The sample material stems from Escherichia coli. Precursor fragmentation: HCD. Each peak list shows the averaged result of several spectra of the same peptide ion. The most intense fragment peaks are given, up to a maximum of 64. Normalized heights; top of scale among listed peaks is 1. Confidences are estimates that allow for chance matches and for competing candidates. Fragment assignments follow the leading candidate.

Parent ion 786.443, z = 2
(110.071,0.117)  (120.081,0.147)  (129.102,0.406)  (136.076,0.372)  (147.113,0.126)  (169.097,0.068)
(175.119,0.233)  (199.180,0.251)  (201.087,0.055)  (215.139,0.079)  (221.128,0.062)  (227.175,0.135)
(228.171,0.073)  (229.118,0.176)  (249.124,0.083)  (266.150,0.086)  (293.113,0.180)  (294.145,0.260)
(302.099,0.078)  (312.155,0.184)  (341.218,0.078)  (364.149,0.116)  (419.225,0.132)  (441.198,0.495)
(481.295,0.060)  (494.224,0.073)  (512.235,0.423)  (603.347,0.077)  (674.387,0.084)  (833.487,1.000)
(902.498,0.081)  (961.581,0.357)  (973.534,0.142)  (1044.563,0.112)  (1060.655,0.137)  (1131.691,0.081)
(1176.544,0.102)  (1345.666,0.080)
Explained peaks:
- y7, 833.487
- b4, 441.198
- b5, 512.235
- y8, 961.581
- b3-H2O, 294.145
- y1, 175.119
- b3, 312.155
- int(VE), 229.118
- immonium F, 120.081
- y9, 1060.655
- int(FT), 249.124
- y10, 1131.691
- int(TL), 215.139
- b5-H2O, 494.224
- int(VK), 228.171
- int(FT-CO), 221.128
- y8^2, 481.295
- int(EA), 201.087
Matches: {"Q(-17.03)TVEAVKPLSFTLR": "90%"}
Modifications: cyclisation to pyroglutamate on Q1
Formula: C72H118N18O21
Theoretical neutral mass: 1570.8719 Da
Cleavages seen: 6 of 13
Source protein: Putrescine export system ATP-binding protein SapF (sapF, P0AAH8)
Protein positions: 25-38
Protein's organism: Escherichia coli
Residues whose order the peaks leave open: Q1-V3, P8-L13